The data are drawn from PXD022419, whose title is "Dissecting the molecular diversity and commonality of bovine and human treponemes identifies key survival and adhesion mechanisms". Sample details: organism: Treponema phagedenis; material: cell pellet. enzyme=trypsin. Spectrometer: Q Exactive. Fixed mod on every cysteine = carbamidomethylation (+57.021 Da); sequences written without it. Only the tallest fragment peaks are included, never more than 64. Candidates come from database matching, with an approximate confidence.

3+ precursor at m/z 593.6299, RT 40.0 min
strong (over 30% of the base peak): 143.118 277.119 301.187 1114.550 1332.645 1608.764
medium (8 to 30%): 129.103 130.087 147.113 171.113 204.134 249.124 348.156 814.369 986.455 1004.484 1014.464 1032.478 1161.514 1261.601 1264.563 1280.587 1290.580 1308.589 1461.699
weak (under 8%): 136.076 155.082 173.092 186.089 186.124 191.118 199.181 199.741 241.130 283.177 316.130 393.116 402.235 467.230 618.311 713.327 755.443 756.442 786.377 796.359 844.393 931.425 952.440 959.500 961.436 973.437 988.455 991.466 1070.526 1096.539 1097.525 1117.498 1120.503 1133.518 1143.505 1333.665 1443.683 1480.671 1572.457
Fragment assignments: 147.113 is y1 +K, 204.134 is y2 +G, 301.187 is y3 +P, 402.235 is y4 +T, 618.311 is y6 +ES, 1114.550 is y10, 1332.645 is y12 +AF, 1461.699 is y13 +E, 1608.764 is y14 +F, 171.113 is b2 +AV, 129.103 is y1-H2O, 130.087 is y1-NH3, 186.124 is y2-H2O, 283.177 is y3-H2O, 1096.539 is y10-H2O, 1097.525 is y10-NH3, 1443.683 is y13-H2O, 143.118 is a2, 155.082 is int(PG), 249.124 is int(FE-CO), 277.119 is int(FE), 348.156 is int(FEA)
Putative peptide: AVFEAFPQRDESTPGK [99%]
Modified residues: none
Share of listed intensity explained: 63%
Backbone bonds with an ion: 9 of 15
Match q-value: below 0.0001
From protein: Leucine Rich Repeat protein (FUT82_15790, A0A0B7H2V0)
Protein positions: 228-243
Precursor neutral mass: 1777.868 Da
Order taken from the database: A1-V2, A5-F6, P7-D10, E11-S12